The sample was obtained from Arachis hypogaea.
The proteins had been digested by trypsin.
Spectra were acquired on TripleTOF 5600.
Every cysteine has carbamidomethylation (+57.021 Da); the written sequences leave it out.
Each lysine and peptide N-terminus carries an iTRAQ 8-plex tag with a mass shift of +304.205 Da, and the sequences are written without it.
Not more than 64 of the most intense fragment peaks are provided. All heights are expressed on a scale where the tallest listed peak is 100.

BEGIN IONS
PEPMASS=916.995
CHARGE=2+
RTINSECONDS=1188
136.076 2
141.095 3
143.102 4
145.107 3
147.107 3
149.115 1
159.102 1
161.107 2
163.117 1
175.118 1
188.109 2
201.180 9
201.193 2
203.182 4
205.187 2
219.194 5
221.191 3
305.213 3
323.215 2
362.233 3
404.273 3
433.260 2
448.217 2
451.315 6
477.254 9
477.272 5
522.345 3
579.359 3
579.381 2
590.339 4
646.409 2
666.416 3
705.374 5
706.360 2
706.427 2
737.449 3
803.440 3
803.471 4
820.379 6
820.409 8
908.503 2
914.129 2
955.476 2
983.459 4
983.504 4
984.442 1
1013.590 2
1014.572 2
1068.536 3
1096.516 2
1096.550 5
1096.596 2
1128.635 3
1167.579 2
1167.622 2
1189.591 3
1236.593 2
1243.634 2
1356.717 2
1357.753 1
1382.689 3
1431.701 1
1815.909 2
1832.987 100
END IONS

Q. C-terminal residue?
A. That is lysine (K).

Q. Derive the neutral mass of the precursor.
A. 1831.975 Da, which is the difference m/z − 1.00728 multiplied by 2.

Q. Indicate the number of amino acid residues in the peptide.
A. Peptide length = 12 residues.

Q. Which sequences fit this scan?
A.
1. GDIDDYLASGAK	very strong, 99%

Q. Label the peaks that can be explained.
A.
451.32: y1+
522.35: y2+
579.38: y3+
666.42: y4+
737.45: y5+
1013.59: y7+
1128.64: y8+
1243.63: y9+
1356.72: y10+
362.23: b1+
477.25: b2+
590.34: b3+
705.37: b4+
820.41: b5+
983.46: b6+
1096.55: b7+
1167.58: b8+
1382.69: b11+
1236.59: b9-H2O+
1832.99: p+
136.08: imm(Y)
305.21: intact tag

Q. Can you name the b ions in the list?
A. b1, b2, b3, b4, b5, b6, b7, b8 and b11.

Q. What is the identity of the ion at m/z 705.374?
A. The peak at m/z 705.374 belongs to b4+, i.e. the first 4 residues (GDID), charge 1+.

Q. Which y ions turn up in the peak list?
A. y1, y2, y3, y4, y5, y7, y8, y9 and y10.